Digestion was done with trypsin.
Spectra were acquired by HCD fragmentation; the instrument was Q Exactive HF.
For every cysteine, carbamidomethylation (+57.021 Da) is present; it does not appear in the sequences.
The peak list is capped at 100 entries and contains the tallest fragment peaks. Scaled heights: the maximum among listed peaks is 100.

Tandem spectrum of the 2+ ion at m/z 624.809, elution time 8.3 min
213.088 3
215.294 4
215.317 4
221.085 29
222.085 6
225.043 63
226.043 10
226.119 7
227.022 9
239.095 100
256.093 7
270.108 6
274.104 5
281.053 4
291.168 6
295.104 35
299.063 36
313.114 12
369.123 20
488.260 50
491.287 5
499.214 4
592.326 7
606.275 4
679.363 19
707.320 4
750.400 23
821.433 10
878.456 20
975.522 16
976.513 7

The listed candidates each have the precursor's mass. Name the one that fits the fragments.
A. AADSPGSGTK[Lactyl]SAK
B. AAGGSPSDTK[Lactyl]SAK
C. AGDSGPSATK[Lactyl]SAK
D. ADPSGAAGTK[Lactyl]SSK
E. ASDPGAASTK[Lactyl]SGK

Chosen: E (ASDPGAASTK[Lactyl]SGK). How many b and y ions match? 2 for A, 0 for B, 0 for C, 5 for D and 11 for E.

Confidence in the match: high, 90%
Labelled peaks: 226.119: internal PGA | 256.093: b3-H2O+ | 270.108: internal DPG | 274.104: b3+ | 291.168: y3+ | 488.260: y10++ | 491.287: y4+ | 499.214: b6+ | 592.326: y5+ | 679.363: y6+ | 750.400: y7+ | 821.433: y8+ | 878.456: y9+ | 975.522: y10+